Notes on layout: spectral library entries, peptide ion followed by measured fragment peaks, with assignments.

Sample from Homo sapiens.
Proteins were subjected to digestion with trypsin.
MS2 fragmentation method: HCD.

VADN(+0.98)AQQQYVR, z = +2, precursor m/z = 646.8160
101.072 13 imm(Q)
102.056 7
110.072 8
129.066 5
129.103 39
130.087 10
136.076 5 imm(Y)
143.118 100 a2
147.113 22
159.077 18 int AD-CO
171.113 84 b2
175.120 65 y1
187.072 6 int AD
199.181 48
214.155 5
216.135 6
227.176 14
231.062 16 int DN(+0.98)
234.145 25
240.098 7
256.093 5
257.126 5 int QQ
274.188 35 y2
286.141 33 b3
302.097 25 int ADN(+0.98)
315.133 6 int N(+0.98)AQ
345.179 13
355.124 5
373.137 5 int ADN(+0.98)A
401.170 7 b4
402.216 5
402.707 6 y6-NH3 2+
411.217 7 y6 2+
437.253 41 y3
444.210 6 a5
472.207 7 b5
474.220 7
504.255 5 y8 2+
521.255 7
555.217 6
561.760 18 y9 2+
565.313 42 y4
583.390 20
588.776 7 y10-NH3 2+
597.299 6
633.831 16
636.810 15
637.308 22
638.297 6 p-NH3 2+
676.343 8 y5-NH3
693.368 70 y5
713.325 5
799.390 7
803.411 7
804.400 20 y6-NH3
821.428 93 y6
892.468 44 y7
893.456 17
983.447 5
1007.493 50 y8
1046.426 5
1122.521 73 y9
1124.519 6
1193.550 18 y10
Assignment confidence: confident